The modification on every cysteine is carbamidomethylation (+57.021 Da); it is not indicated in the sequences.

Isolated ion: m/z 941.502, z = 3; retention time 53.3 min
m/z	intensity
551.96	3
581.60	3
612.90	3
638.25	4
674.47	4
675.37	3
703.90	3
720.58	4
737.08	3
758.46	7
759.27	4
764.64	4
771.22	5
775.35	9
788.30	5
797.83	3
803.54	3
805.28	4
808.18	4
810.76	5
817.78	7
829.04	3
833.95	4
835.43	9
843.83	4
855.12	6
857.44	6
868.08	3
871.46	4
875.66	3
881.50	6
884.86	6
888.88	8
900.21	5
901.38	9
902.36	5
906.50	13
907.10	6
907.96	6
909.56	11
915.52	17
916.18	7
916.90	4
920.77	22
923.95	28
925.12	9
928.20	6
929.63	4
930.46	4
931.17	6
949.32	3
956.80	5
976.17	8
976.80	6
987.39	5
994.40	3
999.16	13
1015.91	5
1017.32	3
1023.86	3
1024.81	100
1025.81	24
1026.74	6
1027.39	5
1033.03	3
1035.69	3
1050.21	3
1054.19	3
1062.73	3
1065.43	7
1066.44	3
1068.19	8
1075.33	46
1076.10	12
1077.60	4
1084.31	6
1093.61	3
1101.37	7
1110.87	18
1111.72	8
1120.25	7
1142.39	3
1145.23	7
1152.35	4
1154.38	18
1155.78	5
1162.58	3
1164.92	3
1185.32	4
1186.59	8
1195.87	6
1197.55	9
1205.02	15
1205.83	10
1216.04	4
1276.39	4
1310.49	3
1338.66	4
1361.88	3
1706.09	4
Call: VAMITSATPGCGGGTGPITTALLAQHVIK
Est. probability: 90%
PTMs: only the fixed ones
Molecular formula: C122H208N34O38S2
Calculated mass: 2821.4830 Da
Matched intensity: 32%
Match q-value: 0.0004
From protein: Bifunctional protein FolD (folD, A0AAC9QSF5)
Protein positions: 264-292
Fragment annotation: 1024.81 = y21++, 1075.33 = y22++, 1154.38 = y24++, 1110.87 = y23++, 1205.02 = y25++, 999.16 = b22-H2O++, 901.38 = a10, 775.35 = b8, 976.17 = y20++, 674.47 = b7, 1093.61 = y10

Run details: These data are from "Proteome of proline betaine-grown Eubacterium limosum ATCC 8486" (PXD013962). The sample is from Eubacterium limosum. Sample conditions: strain: ATCC 8486; material: cells; medium: defined medium with 50 mM proline betaine; treatment: growth substrate proline betaine. Enzyme: trypsin. The instrument in this experiment was Orbitrap Fusion. Fragment masses are of low resolution, good to about 0.5 m/z.